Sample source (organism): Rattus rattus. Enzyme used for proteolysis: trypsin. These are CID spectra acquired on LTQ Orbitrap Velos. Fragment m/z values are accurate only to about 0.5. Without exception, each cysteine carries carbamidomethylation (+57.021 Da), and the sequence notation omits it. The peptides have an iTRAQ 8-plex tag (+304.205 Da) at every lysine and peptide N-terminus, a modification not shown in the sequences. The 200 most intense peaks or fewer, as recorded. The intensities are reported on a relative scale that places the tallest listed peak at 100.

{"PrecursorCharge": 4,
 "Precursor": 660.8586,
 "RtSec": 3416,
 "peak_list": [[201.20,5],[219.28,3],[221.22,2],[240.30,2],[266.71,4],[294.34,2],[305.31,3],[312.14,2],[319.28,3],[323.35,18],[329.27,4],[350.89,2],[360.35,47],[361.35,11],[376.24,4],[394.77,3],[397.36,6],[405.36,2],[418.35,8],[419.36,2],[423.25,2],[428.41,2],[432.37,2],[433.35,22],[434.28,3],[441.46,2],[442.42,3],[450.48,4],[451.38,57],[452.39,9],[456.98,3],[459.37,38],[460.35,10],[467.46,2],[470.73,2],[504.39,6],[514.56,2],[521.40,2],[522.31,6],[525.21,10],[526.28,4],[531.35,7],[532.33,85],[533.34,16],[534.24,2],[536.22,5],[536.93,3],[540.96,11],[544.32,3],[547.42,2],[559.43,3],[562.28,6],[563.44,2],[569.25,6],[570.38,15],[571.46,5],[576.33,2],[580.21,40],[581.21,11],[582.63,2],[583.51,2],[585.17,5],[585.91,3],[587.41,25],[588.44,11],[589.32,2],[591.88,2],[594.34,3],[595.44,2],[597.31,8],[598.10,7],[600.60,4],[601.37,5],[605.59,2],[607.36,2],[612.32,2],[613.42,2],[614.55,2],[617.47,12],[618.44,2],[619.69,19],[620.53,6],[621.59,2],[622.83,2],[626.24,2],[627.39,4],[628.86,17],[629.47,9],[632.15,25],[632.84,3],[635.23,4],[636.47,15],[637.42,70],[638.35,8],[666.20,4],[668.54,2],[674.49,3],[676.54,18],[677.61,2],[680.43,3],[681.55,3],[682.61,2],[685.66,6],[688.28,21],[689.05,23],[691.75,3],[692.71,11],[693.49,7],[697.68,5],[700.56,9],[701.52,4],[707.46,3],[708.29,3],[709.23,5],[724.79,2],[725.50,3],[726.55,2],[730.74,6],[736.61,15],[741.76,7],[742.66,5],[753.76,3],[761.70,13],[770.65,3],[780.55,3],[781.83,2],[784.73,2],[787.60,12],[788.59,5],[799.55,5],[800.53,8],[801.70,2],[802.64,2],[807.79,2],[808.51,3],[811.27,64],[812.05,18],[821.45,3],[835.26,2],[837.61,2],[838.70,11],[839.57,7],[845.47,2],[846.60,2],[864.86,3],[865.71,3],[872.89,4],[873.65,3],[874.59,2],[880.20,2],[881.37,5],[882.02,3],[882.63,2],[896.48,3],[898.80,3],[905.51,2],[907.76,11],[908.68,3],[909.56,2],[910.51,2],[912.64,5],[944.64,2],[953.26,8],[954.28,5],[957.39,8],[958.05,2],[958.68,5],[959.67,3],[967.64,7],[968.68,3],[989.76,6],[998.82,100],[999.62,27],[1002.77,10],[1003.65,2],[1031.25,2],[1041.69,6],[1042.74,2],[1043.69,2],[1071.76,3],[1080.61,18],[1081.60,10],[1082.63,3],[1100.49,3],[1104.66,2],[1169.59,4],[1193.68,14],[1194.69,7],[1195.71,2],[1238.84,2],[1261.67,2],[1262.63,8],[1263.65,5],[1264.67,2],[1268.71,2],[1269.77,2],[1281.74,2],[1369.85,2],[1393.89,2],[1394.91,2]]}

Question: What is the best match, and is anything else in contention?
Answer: QVIPGLEQSLLDM[+15.9949]CVGEK (prob. 99%)

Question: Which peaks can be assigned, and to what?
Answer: 451.38 [y1], 637.42 [y3], 896.48 [y5], 636.47 [y8²⁺], 692.71 [y9²⁺], 800.53 [y11²⁺], 998.82 [y15²⁺], 433.35 [b1], 532.33 [b2], 323.35 [b3²⁺], 912.64 [b6], 1041.69 [b7], 628.86 [b9²⁺], 1369.85 [b10], 953.26 [b14²⁺], 1002.77 [b15²⁺], 676.54 [b10-H2O²⁺], 405.36 [a1], 504.39 [a2], 617.47 [a3], 580.21 [y2 or y7²⁺], 736.61 [y10²⁺ or y4], 434.28 [b1 M+1], 452.39 [y1 M+1], 533.34 [b2 M+1], 638.35 [y3 M+1], 1042.74 [b7 M+1]

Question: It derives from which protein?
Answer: peptidylprolyl isomerase (Fkbp11, A6KCA2, Rattus norvegicus), residues 91 to 108.

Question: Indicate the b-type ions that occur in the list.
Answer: b1, b2, b3, b6, b7, b9, b10, b14 and b15.

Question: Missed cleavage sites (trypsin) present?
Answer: It has none.

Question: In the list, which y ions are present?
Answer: y1, y3, y5, y8, y9, y11 and y15.